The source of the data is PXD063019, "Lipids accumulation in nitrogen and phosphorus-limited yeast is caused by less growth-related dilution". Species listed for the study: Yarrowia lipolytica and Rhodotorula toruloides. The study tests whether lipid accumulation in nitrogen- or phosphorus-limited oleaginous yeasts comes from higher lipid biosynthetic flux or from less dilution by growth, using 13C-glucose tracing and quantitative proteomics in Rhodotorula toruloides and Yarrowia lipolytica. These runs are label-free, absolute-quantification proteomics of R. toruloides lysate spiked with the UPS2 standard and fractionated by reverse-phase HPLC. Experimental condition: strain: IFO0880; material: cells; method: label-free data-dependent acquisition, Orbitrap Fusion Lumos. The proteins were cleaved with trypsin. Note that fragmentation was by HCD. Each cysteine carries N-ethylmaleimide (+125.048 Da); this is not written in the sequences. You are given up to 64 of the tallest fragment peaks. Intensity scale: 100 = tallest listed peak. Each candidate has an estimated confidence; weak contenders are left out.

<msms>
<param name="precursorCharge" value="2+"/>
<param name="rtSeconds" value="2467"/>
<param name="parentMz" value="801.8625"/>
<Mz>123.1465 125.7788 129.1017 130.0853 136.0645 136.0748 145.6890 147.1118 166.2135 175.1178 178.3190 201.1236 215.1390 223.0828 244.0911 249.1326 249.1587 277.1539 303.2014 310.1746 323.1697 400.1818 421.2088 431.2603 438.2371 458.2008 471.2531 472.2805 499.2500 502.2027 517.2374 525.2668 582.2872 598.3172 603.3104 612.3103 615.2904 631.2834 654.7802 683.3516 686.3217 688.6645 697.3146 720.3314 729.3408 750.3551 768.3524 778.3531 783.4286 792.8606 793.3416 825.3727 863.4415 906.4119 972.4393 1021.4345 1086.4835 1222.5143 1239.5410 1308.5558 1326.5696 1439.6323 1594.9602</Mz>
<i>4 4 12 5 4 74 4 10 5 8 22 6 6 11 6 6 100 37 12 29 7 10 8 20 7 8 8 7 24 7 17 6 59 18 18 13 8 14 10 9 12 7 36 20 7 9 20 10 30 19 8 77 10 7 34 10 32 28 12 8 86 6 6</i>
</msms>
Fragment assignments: y1 +K (147.1118) | y2 +Y (310.1746) | y3 +Q (438.2371) | y4 +S (525.2668) | y5 +G (582.2872) | y6 +D (697.3146) | y7 +A (768.3524) | y8 +G (825.3727) | y9 +F (972.4393) | y10 +N (1086.4835) | y11 +H[+15.9949] (1239.5410) | y12 +S (1326.5696) | y13++ +L (720.3314) | b2 +YL (277.1539) | b4 +SH[+15.9949] (517.2374) | b5 +N (631.2834) | b6 +F (778.3531) | b8 +GA (906.4119) | b9 +D (1021.4345) | y1-H2O (129.1017) | y1-NH3 (130.0853) | y3-NH3 (421.2088) | y11-NH3 (1222.5143) | y12-H2O (1308.5558) | y12-H2O++ (654.7802) | a2 (249.1587) | a6 (750.3551) | parent-H2O++ (792.8606) | parent-NH3++ (793.3416) | internal LS (201.1236) | internal GAD (244.0911) | internal SH[+15.9949]NF (502.2027) | imm(Y) (136.0748)
ID: YLSH[+15.9949]NFGADGSQYK, probable, 90%
Elemental formula: C71H99N19O24
Mass error: -0.4 ppm
Backbone bonds with an ion: 13 of 13
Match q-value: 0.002
Observed mass: 1601.710 Da
Order taken from the database: none